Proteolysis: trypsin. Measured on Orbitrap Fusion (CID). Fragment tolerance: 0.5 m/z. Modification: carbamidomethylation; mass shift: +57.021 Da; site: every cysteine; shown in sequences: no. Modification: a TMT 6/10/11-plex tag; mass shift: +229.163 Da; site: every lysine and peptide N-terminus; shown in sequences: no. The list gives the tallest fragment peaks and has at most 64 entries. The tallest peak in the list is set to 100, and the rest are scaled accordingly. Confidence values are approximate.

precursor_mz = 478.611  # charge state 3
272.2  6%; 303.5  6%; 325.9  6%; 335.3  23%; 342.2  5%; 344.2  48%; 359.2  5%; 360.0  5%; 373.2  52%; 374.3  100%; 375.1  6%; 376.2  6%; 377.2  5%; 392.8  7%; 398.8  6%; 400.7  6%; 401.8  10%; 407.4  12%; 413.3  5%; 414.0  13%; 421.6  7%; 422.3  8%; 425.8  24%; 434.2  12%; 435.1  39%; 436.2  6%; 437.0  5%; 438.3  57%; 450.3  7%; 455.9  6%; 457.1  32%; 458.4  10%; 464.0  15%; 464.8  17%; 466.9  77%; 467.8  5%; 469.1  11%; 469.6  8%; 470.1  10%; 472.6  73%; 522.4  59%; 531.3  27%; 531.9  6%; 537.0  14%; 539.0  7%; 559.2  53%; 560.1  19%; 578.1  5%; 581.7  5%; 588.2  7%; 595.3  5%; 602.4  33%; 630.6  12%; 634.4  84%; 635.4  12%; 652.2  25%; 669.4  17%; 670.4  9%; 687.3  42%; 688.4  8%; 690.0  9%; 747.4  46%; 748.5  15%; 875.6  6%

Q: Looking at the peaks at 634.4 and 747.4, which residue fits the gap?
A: Difference 113.0, in line with leucine or isoleucine (L/I) (residue mass 113.1).

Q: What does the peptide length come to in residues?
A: Residue count: 10.

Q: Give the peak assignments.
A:
y2	272.2
y6-H2O²⁺	335.3
y6²⁺	344.2
y3	373.2
y7²⁺	400.7
b5²⁺	438.3
b7-H2O²⁺	522.4
b7²⁺	531.3
y5	559.2
y5+i	560.1
b9²⁺	630.6
b3	634.4
b3+i	635.4
y6	687.3
y6+i	688.4
b4	747.4
b4+i	748.5
b5	875.6

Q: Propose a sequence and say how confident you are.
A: {"AWFIQSVTPR": "confident, 99%"}

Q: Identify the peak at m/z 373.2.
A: For m/z 373.2, the assignment is y3: the last 3 residues (TPR), charge 1+.

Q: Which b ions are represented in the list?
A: b3, b4, b5, b7 and b9.

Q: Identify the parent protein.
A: Uncharacterized tRNA/rRNA methyltransferase YfiF (yfiF, P0AGJ6), residues 130 to 139.

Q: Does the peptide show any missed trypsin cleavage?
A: None present.